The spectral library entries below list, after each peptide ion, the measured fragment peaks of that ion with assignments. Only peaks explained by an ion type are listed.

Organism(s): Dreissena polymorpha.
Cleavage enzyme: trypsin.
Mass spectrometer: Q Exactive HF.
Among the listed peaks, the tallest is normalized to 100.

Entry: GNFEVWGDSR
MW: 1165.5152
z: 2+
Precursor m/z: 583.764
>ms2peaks
mz 84.04 intens 4.6 <immonium E-H2O>,
mz 102.06 intens 6.5 <immonium E>,
mz 120.08 intens 67.3 <immonium F>,
mz 155.05 intens 10.6 <b2-NH3>,
mz 159.09 intens 8.8 <immonium W>,
mz 172.07 intens 49.4 <b2>,
mz 175.12 intens 15.2 <y1>,
mz 249.12 intens 12.5 <internal FE-CO>,
mz 262.15 intens 100.0 <y2>,
mz 277.12 intens 26.5 <internal FE>,
mz 286.15 intens 3.8 <internal VW>,
mz 302.11 intens 8.4 <b3-NH3>,
mz 319.14 intens 16.1 <b3>,
mz 377.18 intens 3.8 <y3>,
mz 431.15 intens 9.4 <b4-NH3>,
mz 434.20 intens 26.9 <y4>,
mz 448.18 intens 6.5 <b4>,
mz 603.25 intens 5.9 <y5-NH3>,
mz 620.28 intens 80.6 <y5>,
mz 719.35 intens 46.3 <y6>,
mz 830.38 intens 4.9 <y7-H2O>,
mz 848.39 intens 28.4 <y7>,
mz 995.46 intens 11.1 <y8>
$$$$
Probability correct: 99%

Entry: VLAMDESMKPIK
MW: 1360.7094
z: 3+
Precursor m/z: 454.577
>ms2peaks
mz 104.05 intens 32.4 <immonium M>,
mz 129.10 intens 60.9 <y1-H2O>,
mz 130.09 intens 24.9 <y1-NH3>,
mz 147.11 intens 37.0 <y1>,
mz 157.13 intens 18.0 <internal LA-CO>,
mz 175.09 intens 67.8 <internal AM-CO>,
mz 183.15 intens 14.1 <internal PI-CO>,
mz 185.13 intens 13.1 <internal LA>,
mz 185.16 intens 100.0 <a2>,
mz 203.08 intens 14.6 <internal AM>,
mz 211.14 intens 8.7 <internal PI>,
mz 213.16 intens 26.6 <b2>,
mz 245.08 intens 14.1 <internal DE>,
mz 247.08 intens 15.2 <internal MD>,
mz 260.14 intens 9.9 <internal MK>,
mz 314.10 intens 13.8 <internal DES-H2O>,
mz 318.11 intens 13.1 <internal AMD>,
mz 332.11 intens 15.4 <internal DES>,
mz 339.24 intens 8.8 <y3-H2O>,
mz 357.25 intens 42.4 <y3>,
mz 485.34 intens 13.6 <y4>,
mz 539.76 intens 12.6 <y9²⁺>,
mz 575.29 intens 8.4 <y10²⁺>,
mz 703.42 intens 20.0 <y6>,
mz 832.45 intens 16.0 <y7>,
mz 947.49 intens 62.5 <y8>,
mz 1078.52 intens 10.6 <y9>
$$$$
Probability correct: 99%

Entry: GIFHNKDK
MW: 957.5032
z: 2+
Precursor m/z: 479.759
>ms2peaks
mz 84.08 intens 33.5 <immonium K-NH3>,
mz 86.10 intens 17.2 <immonium L/I>,
mz 110.07 intens 28.0 <immonium H>,
mz 120.08 intens 61.7 <immonium F>,
mz 129.10 intens 33.2 <y1-H2O>,
mz 130.09 intens 17.6 <y1-NH3>,
mz 143.12 intens 100.0 <a2>,
mz 147.11 intens 19.7 <y1>,
mz 171.11 intens 13.6 <b2>,
mz 243.15 intens 8.6 <internal NK>,
mz 252.11 intens 13.8 <internal HN>,
mz 257.14 intens 9.9 <internal FH-CO>,
mz 262.14 intens 12.8 <y2>,
mz 285.13 intens 20.5 <internal FH>,
mz 312.17 intens 9.6 <y5-H2O²⁺>,
mz 312.66 intens 2.9 <y5-NH3²⁺>,
mz 321.17 intens 19.9 <y5²⁺>,
mz 358.17 intens 10.4 <internal NKD>,
mz 380.20 intens 2.5 <internal HNK>,
mz 385.70 intens 6.8 <y6-H2O²⁺>,
mz 390.23 intens 3.3 <y3>,
mz 394.71 intens 22.8 <y6²⁺>,
mz 399.18 intens 7.7 <internal FHN>,
mz 487.25 intens 2.7 <y4-NH3>,
mz 495.23 intens 6.3 <internal HNKD>,
mz 504.28 intens 22.7 <y4>,
mz 527.27 intens 2.8 <internal FHNK>,
mz 623.32 intens 5.4 <y5-H2O>,
mz 641.34 intens 18.3 <y5>,
mz 788.41 intens 17.2 <y6>
$$$$
Probability correct: 99%